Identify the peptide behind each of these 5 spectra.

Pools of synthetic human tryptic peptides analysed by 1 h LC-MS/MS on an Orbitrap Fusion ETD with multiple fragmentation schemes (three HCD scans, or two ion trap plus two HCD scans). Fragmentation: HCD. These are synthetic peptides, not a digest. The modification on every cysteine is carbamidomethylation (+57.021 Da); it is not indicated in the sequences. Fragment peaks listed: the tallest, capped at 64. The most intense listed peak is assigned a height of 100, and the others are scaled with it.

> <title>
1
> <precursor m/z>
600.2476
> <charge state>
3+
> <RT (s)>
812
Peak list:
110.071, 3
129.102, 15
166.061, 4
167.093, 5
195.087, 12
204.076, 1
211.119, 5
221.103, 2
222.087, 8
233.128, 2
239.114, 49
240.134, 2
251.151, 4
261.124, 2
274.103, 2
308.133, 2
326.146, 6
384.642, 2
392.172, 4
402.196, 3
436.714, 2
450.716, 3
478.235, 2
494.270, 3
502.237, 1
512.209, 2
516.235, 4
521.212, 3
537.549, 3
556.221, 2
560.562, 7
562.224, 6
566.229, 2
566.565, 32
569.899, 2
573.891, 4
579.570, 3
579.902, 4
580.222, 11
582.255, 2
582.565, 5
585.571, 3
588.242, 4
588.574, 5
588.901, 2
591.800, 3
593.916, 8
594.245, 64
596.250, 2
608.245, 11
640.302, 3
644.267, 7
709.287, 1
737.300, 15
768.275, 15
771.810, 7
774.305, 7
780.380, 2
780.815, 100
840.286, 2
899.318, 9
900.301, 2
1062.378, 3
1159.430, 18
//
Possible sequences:
1. THSGEKPYMCSECGR, probability 99%
Calculated monoisotopic mass: 1797.7233 Da | Precursor neutral mass: 1797.721 Da | Residues the ladder does not order: G4-E5, C13-R15
Assignments: 110.07 -> immonium H, 211.12 -> a2, 221.10 -> b2-H2O, 233.13 -> internal PY-CO, 239.11 -> b2, 261.12 -> internal PY, 274.10 -> internal SGE, 308.13 -> b3-H2O, 326.15 -> b3, 384.64 -> y6++, 392.17 -> y3, 402.20 -> internal SGEK, 450.72 -> b8++, 512.21 -> b5, 516.24 -> b9++, 521.21 -> y4, 566.57 -> y14+++, 580.22 -> y9++, 594.25 -> parent-H2O+++, 596.25 -> b10++, 608.25 -> y5, 640.30 -> b6, 644.27 -> y10++, 737.30 -> y12++, 768.28 -> y6, 771.81 -> y13-H2O++, 780.82 -> y13++, 899.32 -> y7, 1062.38 -> y8, 1159.43 -> y9

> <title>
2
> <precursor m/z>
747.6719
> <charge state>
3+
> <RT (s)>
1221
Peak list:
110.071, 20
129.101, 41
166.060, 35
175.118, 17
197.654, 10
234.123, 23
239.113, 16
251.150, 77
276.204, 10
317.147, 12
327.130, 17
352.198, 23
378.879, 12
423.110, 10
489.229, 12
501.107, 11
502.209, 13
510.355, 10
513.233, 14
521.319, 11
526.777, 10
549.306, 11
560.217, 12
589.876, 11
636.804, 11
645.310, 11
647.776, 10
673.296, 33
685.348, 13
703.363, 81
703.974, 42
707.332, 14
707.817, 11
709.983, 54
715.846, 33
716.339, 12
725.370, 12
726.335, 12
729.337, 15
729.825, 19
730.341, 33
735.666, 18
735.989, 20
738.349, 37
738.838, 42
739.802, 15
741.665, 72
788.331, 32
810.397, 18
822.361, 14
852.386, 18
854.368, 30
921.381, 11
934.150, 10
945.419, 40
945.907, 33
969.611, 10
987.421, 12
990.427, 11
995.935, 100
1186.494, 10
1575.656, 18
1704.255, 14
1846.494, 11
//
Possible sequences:
1. IHTGEKPYECSECEKAFR, probability 99%
Calculated monoisotopic mass: 2239.9990 Da | Precursor neutral mass: 2239.994 Da | Residues the ladder does not order: G4-E5, Y8-E9, C10-E12, C13-E14, K15-F17
Assignments: 110.07 -> immonium H, 175.12 -> y1, 251.15 -> b2, 352.20 -> b3, 521.32 -> y4, 709.98 -> y17+++, 739.80 -> y11++, 741.67 -> parent-H2O+++, 788.33 -> y12++, 810.40 -> y6, 852.39 -> y13++, 945.42 -> y15++, 987.42 -> y16-NH3++, 995.94 -> y16++, 1186.49 -> y9, 1575.66 -> y12

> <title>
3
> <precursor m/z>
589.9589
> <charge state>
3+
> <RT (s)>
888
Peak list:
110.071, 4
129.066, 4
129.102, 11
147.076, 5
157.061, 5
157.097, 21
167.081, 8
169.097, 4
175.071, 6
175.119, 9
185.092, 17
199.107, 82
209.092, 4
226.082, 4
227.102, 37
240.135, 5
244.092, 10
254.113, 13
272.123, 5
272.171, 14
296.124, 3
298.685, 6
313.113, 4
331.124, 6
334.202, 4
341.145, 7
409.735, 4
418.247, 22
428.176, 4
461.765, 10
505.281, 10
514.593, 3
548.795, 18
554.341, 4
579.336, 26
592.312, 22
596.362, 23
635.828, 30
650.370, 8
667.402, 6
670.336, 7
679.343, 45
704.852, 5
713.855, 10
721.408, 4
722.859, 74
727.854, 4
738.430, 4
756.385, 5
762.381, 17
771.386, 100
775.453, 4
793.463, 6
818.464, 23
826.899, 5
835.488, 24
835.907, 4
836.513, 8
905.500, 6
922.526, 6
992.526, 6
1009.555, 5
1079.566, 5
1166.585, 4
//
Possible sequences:
1. PEPSSSSSSSPAAPARPR, probability 99%
Calculated monoisotopic mass: 1766.8547 Da | Precursor neutral mass: 1766.855 Da | Residues the ladder does not order: P14-R16
Assignments: 147.08 -> internal SS-CO, 157.06 -> internal SS-H2O, 157.10 -> internal PS-CO, 167.08 -> internal PS-H2O, 169.10 -> internal PA, 175.07 -> internal SS, 175.12 -> y1, 185.09 -> internal PS, 199.11 -> a2, 209.09 -> b2-H2O, 227.10 -> b2, 240.14 -> internal PAA, 254.11 -> internal PSS-H2O, 272.12 -> internal PSS, 272.17 -> y2, 298.69 -> y5++, 334.20 -> y6++, 409.74 -> y8-NH3++, 418.25 -> y8++, 461.77 -> y9++, 505.28 -> y10++, 514.59 -> y16+++, 548.80 -> y11++, 579.34 -> y5-NH3, 592.31 -> y12++, 596.36 -> y5, 635.83 -> y13++, 650.37 -> y6-NH3, 667.40 -> y6, 670.34 -> y14-H2O++, 679.34 -> y14++, 713.86 -> y15-H2O++, 721.41 -> y7-NH3, 722.86 -> y15++, 738.43 -> y7, 762.38 -> y16-H2O++, 771.39 -> y16++, 818.46 -> y8-NH3, 826.90 -> y17-H2O++, 835.49 -> y8, 835.91 -> y17++, 905.50 -> y9-NH3, 922.53 -> y9, 992.53 -> y10-NH3, 1009.56 -> y10, 1079.57 -> y11-NH3, 1166.59 -> y12-NH3

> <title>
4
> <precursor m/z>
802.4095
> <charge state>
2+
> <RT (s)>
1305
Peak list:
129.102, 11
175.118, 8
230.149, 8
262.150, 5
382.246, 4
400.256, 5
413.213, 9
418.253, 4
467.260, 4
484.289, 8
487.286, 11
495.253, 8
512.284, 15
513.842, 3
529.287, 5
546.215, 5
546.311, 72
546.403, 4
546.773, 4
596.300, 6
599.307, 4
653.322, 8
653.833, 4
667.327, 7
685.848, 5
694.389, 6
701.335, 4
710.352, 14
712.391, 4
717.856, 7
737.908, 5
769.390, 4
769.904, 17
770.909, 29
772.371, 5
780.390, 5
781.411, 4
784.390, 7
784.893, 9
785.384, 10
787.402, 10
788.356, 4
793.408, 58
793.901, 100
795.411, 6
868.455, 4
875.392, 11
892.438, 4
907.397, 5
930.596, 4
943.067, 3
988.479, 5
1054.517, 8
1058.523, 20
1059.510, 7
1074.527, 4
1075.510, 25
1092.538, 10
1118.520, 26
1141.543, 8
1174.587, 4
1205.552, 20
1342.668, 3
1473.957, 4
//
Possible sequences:
1. ALNNVSLSSGDQRSR, probability 99%
Calculated monoisotopic mass: 1602.8074 Da | Precursor neutral mass: 1602.804 Da | Residues the ladder does not order: A1-L2, S8-D11
Assignments: 175.12 -> y1, 262.15 -> y2, 413.21 -> b4, 418.25 -> y3, 484.29 -> a5, 495.25 -> b5-NH3, 512.28 -> b5, 529.29 -> y4-NH3, 546.31 -> y4, 546.77 -> y10++, 596.30 -> y11++, 599.31 -> b6, 653.32 -> y12++, 694.39 -> b7-H2O, 701.34 -> y6-NH3, 710.35 -> y13++, 712.39 -> b7, 781.41 -> b8-H2O, 788.36 -> y7-NH3, 793.41 -> parent-H2O++, 793.90 -> parent-NH3++, 868.46 -> b9-H2O, 875.39 -> y8-NH3, 892.44 -> y8, 988.48 -> y9-NH3, 1058.52 -> b11, 1074.53 -> y10-H2O, 1075.51 -> y10-NH3, 1092.54 -> y10, 1174.59 -> y11-NH3, 1342.67 -> b13

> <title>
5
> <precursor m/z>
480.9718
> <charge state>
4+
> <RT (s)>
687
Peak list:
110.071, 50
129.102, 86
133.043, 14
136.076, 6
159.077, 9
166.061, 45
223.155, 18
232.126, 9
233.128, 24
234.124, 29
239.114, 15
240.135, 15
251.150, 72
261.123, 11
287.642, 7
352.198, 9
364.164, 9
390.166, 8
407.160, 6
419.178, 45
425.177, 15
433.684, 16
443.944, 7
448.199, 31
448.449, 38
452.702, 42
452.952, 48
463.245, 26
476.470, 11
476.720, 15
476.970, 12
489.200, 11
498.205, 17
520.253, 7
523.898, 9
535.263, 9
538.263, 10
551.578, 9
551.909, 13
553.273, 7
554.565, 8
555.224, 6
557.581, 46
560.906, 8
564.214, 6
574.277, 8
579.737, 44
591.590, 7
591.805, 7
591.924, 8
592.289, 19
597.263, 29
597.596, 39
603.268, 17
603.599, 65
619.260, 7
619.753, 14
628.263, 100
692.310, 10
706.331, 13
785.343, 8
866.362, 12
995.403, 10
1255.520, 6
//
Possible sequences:
1. IHTGEKPYECNECRK, probability 99%
Calculated monoisotopic mass: 1919.8618 Da | Precursor neutral mass: 1919.858 Da | Residues the ladder does not order: G4-E5, C13-K15
Assignments: 110.07 -> immonium H, 129.10 -> y1-H2O, 133.04 -> immonium C(cam), 136.08 -> immonium Y, 159.08 -> internal TG, 223.16 -> a2, 232.13 -> y3++, 233.13 -> internal PY-CO, 239.11 -> internal HT, 251.15 -> b2, 261.12 -> internal PY, 287.64 -> y4-H2O++, 352.20 -> b3, 390.17 -> internal PYE, 419.18 -> y9+++, 425.18 -> internal HTGE, 433.68 -> y6++, 452.70 -> y14++++, 452.95 -> y14++++ M+1, 463.25 -> y3, 476.47 -> parent-H2O++++, 476.72 -> parent-NH3++++, 476.97 -> parent-NH3++++ M+1, 489.20 -> y7-H2O++, 498.21 -> y7++, 520.25 -> b5-H2O, 523.90 -> y12+++, 538.26 -> b5, 557.58 -> y13+++, 574.28 -> y4-H2O, 579.74 -> y8++, 592.29 -> y4, 603.27 -> y14+++, 619.26 -> y9-H2O++, 619.75 -> y9-NH3++, 628.26 -> y9++, 692.31 -> y10++, 706.33 -> y5, 785.34 -> y12++, 866.36 -> y6, 995.40 -> y7, 1255.52 -> y9